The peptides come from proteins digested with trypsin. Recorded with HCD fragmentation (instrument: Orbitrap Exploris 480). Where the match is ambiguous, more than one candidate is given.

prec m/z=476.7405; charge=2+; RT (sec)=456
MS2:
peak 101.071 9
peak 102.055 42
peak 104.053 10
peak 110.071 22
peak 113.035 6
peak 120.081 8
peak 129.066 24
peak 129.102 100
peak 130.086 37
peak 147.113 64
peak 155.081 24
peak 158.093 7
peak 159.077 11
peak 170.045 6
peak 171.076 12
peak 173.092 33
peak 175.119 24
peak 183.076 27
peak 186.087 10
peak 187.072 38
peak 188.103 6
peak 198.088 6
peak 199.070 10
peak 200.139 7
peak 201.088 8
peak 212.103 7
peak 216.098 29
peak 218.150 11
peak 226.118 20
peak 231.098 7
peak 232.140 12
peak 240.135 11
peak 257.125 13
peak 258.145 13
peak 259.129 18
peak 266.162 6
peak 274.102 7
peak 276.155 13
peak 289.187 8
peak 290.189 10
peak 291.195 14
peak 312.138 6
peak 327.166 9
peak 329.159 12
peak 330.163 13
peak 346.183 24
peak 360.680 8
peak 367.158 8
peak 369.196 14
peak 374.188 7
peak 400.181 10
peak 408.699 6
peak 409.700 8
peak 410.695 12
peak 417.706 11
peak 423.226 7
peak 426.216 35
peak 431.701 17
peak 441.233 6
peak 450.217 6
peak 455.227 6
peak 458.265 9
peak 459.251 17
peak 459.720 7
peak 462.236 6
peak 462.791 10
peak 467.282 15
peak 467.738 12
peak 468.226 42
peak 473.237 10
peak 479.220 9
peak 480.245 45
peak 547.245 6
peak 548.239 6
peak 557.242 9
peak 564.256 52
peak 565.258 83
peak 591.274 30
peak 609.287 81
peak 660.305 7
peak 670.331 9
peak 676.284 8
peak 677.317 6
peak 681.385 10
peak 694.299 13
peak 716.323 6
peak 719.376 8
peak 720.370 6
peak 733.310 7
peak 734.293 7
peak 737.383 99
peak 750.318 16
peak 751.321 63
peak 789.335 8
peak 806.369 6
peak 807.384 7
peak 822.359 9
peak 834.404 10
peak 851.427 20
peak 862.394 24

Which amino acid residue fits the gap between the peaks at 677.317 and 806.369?
The observed gap, 129.052, agrees with the residue mass of glutamate (E), 129.043.

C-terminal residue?
K, lysine.

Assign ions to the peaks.
147.11 y1 | 276.16 y2 | 423.23 y3 | 480.25 y4 | 609.29 y5 | 737.38 y6 | 369.20 y6 2+ | 851.43 y7 | 426.22 y7 2+ | 216.10 b2 | 473.24 b4 | 677.32 b6 | 806.37 b7 | 129.10 y1-H2O | 130.09 y1-NH3 | 258.15 y2-H2O | 259.13 y2-NH3 | 462.24 y4-H2O | 591.27 y5-H2O | 719.38 y6-H2O | 360.68 y6-NH3 2+ | 834.40 y7-NH3 | 417.71 y7-NH3 2+ | 198.09 b2-H2O | 199.07 b2-NH3 | 327.17 b3-NH3 | 455.23 b4-H2O | 660.31 b6-NH3 | 330.16 b6-H2O 2+ | 789.34 b7-NH3 | 188.10 a2 | 467.74 p-H2O 2+ | 468.23 p-NH3 2+ | 102.06 imm E | 120.08 imm F

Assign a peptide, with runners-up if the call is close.
TNKEGFEK (firm, 99%)

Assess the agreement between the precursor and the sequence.
Since the calculated m/z is 476.7404, the error works out to +0.3 ppm.

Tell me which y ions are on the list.
y1, y2, y3, y4, y5, y6 and y7.

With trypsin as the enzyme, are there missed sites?
It contains 1, located after K3.

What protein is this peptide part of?
Pyruvate flavodoxin/ferredoxin oxidoreductase domain protein (Amuc_0799, B2UQ98), residues 1156 to 1163.